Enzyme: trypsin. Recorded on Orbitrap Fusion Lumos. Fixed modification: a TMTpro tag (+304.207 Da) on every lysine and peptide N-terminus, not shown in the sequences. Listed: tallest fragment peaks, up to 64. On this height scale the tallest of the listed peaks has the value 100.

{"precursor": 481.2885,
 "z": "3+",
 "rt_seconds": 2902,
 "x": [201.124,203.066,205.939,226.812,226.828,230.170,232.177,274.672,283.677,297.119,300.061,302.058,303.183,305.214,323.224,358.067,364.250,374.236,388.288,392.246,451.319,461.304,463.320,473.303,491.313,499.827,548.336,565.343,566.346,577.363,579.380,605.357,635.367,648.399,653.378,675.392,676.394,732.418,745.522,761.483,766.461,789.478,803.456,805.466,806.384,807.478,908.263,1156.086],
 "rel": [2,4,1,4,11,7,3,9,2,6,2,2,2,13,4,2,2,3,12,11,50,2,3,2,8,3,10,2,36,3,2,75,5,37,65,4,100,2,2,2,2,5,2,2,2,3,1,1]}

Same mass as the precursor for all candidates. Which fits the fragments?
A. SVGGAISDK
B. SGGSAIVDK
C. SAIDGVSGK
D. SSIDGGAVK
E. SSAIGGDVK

Choice A (SVGGAISDK).

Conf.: 99%
Marked peaks: 201.124 -> IS internal | 203.066 -> SD internal | 274.672 -> y2-18^2 | 283.677 -> y2^2 | 305.214 -> intact tag | 364.250 -> a1 | 392.246 -> b1 | 451.319 -> y1 | 463.320 -> a2 | 473.303 -> b2-18 | 491.313 -> b2 | 548.336 -> b3 | 566.346 -> y2 | 577.363 -> a4 | 605.357 -> b4 | 635.367 -> y3-18 | 648.399 -> a5 | 653.378 -> y3 | 676.394 -> b5 | 761.483 -> a6 | 766.461 -> y4 | 789.478 -> b6